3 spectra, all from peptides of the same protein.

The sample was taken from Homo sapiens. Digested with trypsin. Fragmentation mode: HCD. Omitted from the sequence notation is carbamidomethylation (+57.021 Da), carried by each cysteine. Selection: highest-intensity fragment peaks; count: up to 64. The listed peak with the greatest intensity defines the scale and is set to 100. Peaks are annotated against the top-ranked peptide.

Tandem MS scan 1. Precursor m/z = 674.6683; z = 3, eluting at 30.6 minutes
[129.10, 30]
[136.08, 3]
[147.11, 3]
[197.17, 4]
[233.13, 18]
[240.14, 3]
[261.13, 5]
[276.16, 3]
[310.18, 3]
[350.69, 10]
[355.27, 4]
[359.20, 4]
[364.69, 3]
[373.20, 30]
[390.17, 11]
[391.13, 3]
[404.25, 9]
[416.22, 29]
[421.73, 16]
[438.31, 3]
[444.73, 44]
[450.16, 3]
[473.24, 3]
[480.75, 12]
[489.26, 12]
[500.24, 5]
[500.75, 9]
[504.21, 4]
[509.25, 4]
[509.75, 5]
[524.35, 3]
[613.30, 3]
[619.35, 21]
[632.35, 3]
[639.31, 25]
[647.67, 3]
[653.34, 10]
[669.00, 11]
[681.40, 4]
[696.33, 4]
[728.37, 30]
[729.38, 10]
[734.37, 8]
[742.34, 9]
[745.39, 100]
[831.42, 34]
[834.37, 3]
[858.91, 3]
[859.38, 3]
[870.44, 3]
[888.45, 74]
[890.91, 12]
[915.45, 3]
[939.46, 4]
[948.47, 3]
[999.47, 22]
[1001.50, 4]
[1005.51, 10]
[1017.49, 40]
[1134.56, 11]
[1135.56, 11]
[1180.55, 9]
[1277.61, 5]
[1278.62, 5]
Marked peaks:
147.11  y1
276.16  y2
404.25  y3
619.35  y5
310.18  y5²⁺
734.37  y6
831.42  y7
416.22  y7²⁺
888.45  y8
444.73  y8²⁺
1017.49  y9
509.25  y9²⁺
1180.55  y10
1277.61  y11
639.31  y11²⁺
696.33  y12²⁺
834.37  y14²⁺
890.91  y15²⁺
355.27  b3
745.39  b6
373.20  b6²⁺
421.73  b7²⁺
1005.51  b8
1134.56  b9
129.10  y1-H2O
870.44  y8-H2O
999.47  y9-H2O
500.24  y9-H2O²⁺
438.31  b4-CH4SO
681.40  b6-CH4SO
728.37  b6-NH3
364.69  b6-NH3²⁺
653.34  p-CH4SO³⁺
669.00  p-NH3³⁺
233.13  PY-CO internal
261.13  PY internal
390.17  PYE internal
473.24  SQKE internal
504.21  ENPY internal
136.08  Y immonium
509.75  y9²⁺ iso1
1135.56  b9 iso1
1278.62  y11 iso1
Top hit: KLLM(ox)ENPYEGPDSQKEK
Estimated confidence: 99%

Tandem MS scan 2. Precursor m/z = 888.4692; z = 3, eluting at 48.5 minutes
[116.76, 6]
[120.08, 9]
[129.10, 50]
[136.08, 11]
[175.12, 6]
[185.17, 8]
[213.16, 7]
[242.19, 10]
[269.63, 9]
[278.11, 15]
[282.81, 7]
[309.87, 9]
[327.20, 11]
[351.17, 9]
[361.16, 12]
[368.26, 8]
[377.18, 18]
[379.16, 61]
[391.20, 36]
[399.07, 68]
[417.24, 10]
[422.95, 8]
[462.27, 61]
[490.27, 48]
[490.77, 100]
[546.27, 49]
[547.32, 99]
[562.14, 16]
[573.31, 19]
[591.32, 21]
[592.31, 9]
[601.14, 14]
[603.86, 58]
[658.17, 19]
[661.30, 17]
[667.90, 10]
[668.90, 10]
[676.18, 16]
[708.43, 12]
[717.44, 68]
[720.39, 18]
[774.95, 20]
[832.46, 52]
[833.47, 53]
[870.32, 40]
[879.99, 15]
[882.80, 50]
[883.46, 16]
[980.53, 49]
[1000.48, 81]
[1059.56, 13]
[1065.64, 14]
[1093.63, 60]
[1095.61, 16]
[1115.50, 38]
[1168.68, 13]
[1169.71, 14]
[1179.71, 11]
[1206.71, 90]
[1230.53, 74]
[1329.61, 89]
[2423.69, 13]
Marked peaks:
175.12  y1
546.27  y4
661.30  y5
1000.48  y8
1115.50  y9
1230.53  y10
1329.61  y11
720.39  b6
833.47  b7
417.24  b7²⁺
980.53  b8
490.77  b8²⁺
1093.63  b9
547.32  b9²⁺
1206.71  b10
603.86  b10²⁺
667.90  b11²⁺
717.44  b12²⁺
774.95  b13²⁺
832.46  b14²⁺
1059.56  b18²⁺
708.43  b12-H2O²⁺
879.99  b15-H2O²⁺
882.80  p-NH3³⁺
242.19  LK internal
120.08  F immonium
Top hit: HSRPEIIFLLKVDDLPEDNQER
Estimated confidence: 99%

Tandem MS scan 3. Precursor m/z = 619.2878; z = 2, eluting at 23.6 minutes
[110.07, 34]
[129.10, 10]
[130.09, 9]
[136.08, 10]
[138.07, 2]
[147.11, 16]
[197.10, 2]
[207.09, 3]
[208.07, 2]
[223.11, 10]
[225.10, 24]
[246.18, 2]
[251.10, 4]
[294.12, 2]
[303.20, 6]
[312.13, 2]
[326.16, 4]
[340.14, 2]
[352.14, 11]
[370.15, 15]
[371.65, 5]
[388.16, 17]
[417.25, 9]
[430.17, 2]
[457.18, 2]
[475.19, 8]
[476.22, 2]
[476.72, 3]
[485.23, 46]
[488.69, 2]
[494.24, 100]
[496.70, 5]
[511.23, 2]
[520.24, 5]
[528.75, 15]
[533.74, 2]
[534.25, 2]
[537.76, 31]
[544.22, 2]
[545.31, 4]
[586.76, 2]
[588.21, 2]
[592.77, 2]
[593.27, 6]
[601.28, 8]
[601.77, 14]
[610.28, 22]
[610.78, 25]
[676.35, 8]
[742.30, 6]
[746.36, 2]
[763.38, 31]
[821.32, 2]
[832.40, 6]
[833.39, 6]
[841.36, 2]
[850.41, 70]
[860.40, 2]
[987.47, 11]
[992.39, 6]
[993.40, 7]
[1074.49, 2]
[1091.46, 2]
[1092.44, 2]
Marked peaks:
147.11  y1
246.18  y2
303.20  y3
417.25  y4
545.31  y5
676.35  y6
763.38  y7
850.41  y8
987.47  y9
494.24  y9²⁺
537.76  y10²⁺
251.10  b2
388.16  b3
475.19  b4
821.32  b7
992.39  b9
496.70  b9²⁺
1091.46  b10
129.10  y1-H2O
130.09  y1-NH3
746.36  y7-NH3
832.40  y8-H2O
833.39  y8-NH3
485.23  y9-H2O²⁺
528.75  y10-H2O²⁺
370.15  b3-H2O
457.18  b4-H2O
544.22  b5-H2O
223.11  a2
610.28  p-H2O²⁺
610.78  p-NH3²⁺
197.10  SH-CO internal
207.09  SH-H2O internal
225.10  SH internal
294.12  SHS-H2O internal
312.13  SHS internal
110.07  H immonium
136.08  Y immonium
993.40  b9 iso1
Top hit: YSHSSMQNGVK
Estimated confidence: 99%

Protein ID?
Sister chromatid cohesion protein DCC1 (DSCC1, Q9BVC3).

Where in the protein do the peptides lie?
KLLMENPYEGPDSQKEK (140-156), HSRPEIIFLLKVDDLPEDNQER (316-337), YSHSSMQNGVK (374-384).

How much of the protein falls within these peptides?
50/393 residues (13%).